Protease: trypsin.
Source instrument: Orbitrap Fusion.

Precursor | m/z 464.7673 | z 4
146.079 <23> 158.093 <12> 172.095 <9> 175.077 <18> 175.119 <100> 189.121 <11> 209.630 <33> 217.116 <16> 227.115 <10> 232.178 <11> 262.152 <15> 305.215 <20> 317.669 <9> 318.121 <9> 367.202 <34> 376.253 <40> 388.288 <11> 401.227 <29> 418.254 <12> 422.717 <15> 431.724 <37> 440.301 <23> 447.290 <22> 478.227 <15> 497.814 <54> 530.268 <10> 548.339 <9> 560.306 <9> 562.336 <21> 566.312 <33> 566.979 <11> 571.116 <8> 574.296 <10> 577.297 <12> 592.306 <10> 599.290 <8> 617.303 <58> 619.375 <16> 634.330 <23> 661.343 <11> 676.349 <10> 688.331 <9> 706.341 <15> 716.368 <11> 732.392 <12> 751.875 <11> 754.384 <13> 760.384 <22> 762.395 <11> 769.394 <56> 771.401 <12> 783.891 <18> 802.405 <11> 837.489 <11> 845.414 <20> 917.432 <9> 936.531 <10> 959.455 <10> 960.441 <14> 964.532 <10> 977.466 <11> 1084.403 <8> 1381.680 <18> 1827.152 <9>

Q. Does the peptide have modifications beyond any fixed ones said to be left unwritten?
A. Yes, it carries a TMTpro tag on the N-terminus and a TMTpro tag on K3.

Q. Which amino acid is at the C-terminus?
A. The residue is arginine (R).

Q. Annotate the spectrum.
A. y1 175.119, y3 418.254, y3(2+) 209.630, y5 634.330, y5(2+) 317.669, y6(2+) 367.202, y7(2+) 431.724, y8 977.466, b1 376.253, b2 447.290, b3(2+) 440.301, b4(2+) 497.814, b5(2+) 562.336, y1-NH3 158.093, y3-NH3 401.227, y4-NH3 530.268, y5-NH3 617.303, y6-NH3 716.368, y7-NH3 845.414, y7-H2O(2+) 422.717, y8-H2O 959.455, y8-NH3 960.441, y10-NH3(2+) 732.392, internal K(tmtpro)D 548.339, internal AK(tmtpro)D 619.375, tag ion 305.215

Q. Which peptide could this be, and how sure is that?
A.
1) (tmtpro)-AAK(tmtpro)DEVSESRR (very strong)